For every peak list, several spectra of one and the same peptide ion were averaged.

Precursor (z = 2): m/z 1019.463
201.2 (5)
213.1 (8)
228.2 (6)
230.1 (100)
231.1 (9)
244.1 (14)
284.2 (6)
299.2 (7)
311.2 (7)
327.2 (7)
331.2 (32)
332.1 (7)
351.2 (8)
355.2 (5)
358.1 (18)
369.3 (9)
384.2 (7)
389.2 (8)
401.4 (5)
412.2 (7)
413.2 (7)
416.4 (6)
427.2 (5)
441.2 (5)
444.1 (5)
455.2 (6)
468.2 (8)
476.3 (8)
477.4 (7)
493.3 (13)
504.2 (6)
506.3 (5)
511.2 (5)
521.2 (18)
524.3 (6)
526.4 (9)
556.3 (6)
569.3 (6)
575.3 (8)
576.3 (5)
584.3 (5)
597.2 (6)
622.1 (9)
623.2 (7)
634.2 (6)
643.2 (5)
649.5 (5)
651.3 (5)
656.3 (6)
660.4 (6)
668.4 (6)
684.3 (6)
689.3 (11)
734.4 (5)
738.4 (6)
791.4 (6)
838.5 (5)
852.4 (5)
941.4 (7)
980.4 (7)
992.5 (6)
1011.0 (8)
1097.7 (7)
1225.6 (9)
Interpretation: DQNYYSVAVNAGYYVTPN
Estimated probability: 0.90
Formula: C92H128N22O31; Intensity explained: 47%; Cleavages seen: 8 of 17; Protein match: Protease 7 (ompT, P09169); Position in protein: 247-264
Fragment ions:
201.2 (5) <?>
213.1 (8) <y2-NH3>
228.2 (6) <?>
230.1 (100) <y2>
231.1 (9) <?>
244.1 (14) <b2>
284.2 (6) <?>
299.2 (7) <?>
311.2 (7) <?>
327.2 (7) <?>
331.2 (32) <y3>
332.1 (7) <?>
351.2 (8) <?>
355.2 (5) <?>
358.1 (18) <b3>
369.3 (9) <?>
384.2 (7) <?>
389.2 (8) <?>
401.4 (5) <?>
412.2 (7) <y4-H2O>
413.2 (7) <?>
416.4 (6) <?>
427.2 (5) <?>
441.2 (5) <?>
444.1 (5) <?>
455.2 (6) <?>
468.2 (8) <?>
476.3 (8) <?>
477.4 (7) <?>
493.3 (13) <a4>
504.2 (6) <b4-NH3>
506.3 (5) <?>
511.2 (5) <?>
521.2 (18) <b4>
524.3 (6) <?>
526.4 (9) <?>
556.3 (6) <?>
569.3 (6) <?>
575.3 (8) <y5-H2O>
576.3 (5) <?>
584.3 (5) <?>
597.2 (6) <?>
622.1 (9) <?>
623.2 (7) <?>
634.2 (6) <?>
643.2 (5) <?>
649.5 (5) <?>
651.3 (5) <?>
656.3 (6) <a5>
660.4 (6) <?>
668.4 (6) <?>
684.3 (6) <b5>
689.3 (11) <?>
734.4 (5) <?>
738.4 (6) <y6-H2O>
791.4 (6) <?>
838.5 (5) <?>
852.4 (5) <b7-H2O>
941.4 (7) <b8>
980.4 (7) <y9-H2O>
992.5 (6) <?>
1011.0 (8) <?>
1097.7 (7) <?>
1225.6 (9) <b11>

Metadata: Species of origin: Escherichia coli. Peptides were fragmented with HCD. MS2 resolution: low (0.5 m/z tolerance).